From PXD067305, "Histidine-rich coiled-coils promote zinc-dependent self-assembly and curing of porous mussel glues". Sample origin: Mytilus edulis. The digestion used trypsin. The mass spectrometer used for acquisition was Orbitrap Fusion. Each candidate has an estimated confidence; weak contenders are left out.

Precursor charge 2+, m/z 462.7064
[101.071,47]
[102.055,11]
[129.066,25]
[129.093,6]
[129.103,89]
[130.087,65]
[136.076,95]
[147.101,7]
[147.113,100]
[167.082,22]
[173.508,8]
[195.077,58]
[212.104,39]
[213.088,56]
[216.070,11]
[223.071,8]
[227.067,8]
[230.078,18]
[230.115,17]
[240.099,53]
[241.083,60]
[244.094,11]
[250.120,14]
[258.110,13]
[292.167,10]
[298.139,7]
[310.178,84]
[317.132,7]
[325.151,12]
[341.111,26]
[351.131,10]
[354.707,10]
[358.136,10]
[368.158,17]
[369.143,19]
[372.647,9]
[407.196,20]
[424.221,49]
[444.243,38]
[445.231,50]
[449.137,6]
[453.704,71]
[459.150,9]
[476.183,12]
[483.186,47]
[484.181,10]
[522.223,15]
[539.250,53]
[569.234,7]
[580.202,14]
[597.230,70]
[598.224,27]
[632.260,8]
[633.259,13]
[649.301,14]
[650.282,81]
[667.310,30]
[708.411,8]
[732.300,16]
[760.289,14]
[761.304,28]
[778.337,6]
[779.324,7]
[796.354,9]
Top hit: QEQDNYK, 99%
Mods: none
Calculated mass: 923.3985 Da
Precursor mass error: -0.2 ppm
Intensity explained: 68%
Taxon: Mytilus edulis
Neutral mass: 923.398 Da
Residues whose order the peaks leave open: none
Annotated peaks:
[101.071,47] = a1
[102.055,11] = E immonium
[129.066,25] = none
[129.093,6] = none
[129.103,89] = y1-H2O
[130.087,65] = y1-NH3
[136.076,95] = Y immonium
[147.101,7] = none
[147.113,100] = y1
[167.082,22] = none
[173.508,8] = none
[195.077,58] = none
[212.104,39] = none
[213.088,56] = none
[216.070,11] = none
[223.071,8] = none
[227.067,8] = none
[230.078,18] = int. DN
[230.115,17] = a2
[240.099,53] = b2-H2O
[241.083,60] = b2-NH3
[244.094,11] = int. QD
[250.120,14] = none
[258.110,13] = b2
[292.167,10] = y2-H2O
[298.139,7] = none
[310.178,84] = y2
[317.132,7] = none
[325.151,12] = y5-H2O++
[341.111,26] = none
[351.131,10] = none
[354.707,10] = none
[358.136,10] = int. QDN
[368.158,17] = b3-H2O
[369.143,19] = b3-NH3
[372.647,9] = none
[407.196,20] = y3-NH3
[424.221,49] = y3
[444.243,38] = none
[445.231,50] = none
[449.137,6] = none
[453.704,71] = precursor-H2O++
[459.150,9] = none
[476.183,12] = none
[483.186,47] = b4-H2O
[484.181,10] = none
[522.223,15] = y4-NH3
[539.250,53] = y4
[569.234,7] = none
[580.202,14] = none
[597.230,70] = b5-H2O
[598.224,27] = none
[632.260,8] = none
[633.259,13] = none
[649.301,14] = y5-H2O
[650.282,81] = y5-NH3
[667.310,30] = y5
[708.411,8] = none
[732.300,16] = none
[760.289,14] = b6-H2O
[761.304,28] = none
[778.337,6] = y6-H2O
[779.324,7] = y6-NH3
[796.354,9] = y6